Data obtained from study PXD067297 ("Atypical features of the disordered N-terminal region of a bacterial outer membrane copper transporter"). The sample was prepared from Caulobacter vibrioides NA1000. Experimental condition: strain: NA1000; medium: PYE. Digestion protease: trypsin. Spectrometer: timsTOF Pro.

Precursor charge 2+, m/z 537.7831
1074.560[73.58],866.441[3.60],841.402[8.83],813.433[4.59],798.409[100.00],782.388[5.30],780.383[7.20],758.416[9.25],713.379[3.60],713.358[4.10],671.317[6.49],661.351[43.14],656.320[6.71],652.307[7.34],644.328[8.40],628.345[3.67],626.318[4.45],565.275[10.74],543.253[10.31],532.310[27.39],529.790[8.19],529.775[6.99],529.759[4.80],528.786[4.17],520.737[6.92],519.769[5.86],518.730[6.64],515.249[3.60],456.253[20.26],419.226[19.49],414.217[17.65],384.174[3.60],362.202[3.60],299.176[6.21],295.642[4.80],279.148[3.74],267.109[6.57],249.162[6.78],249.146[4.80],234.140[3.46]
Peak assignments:
mz,ion
362.20,y3 +QSK
419.23,y4 +G
532.31,y5 +L
661.35,y6 +E
798.41,y7 +H
456.25,y8²⁺ +I
414.22,b3 +YIH
543.25,b4 +E
713.36,b6 +LG
644.33,y6-NH3
249.16,a2
528.79,prec-H2O²⁺
1074.56,prec
267.11,internal-HE
Top hit: YIHELGQSK, 99%
Formula: C48H75N13O15
Theoretical neutral mass: 1073.5506 Da
Precursor mass error: +1.0 ppm
Share of listed intensity explained: 70%
Bond coverage: 6 of 8
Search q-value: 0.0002
Taxon: Caulobacter vibrioides
Order not shown by the fragments: Q7-K9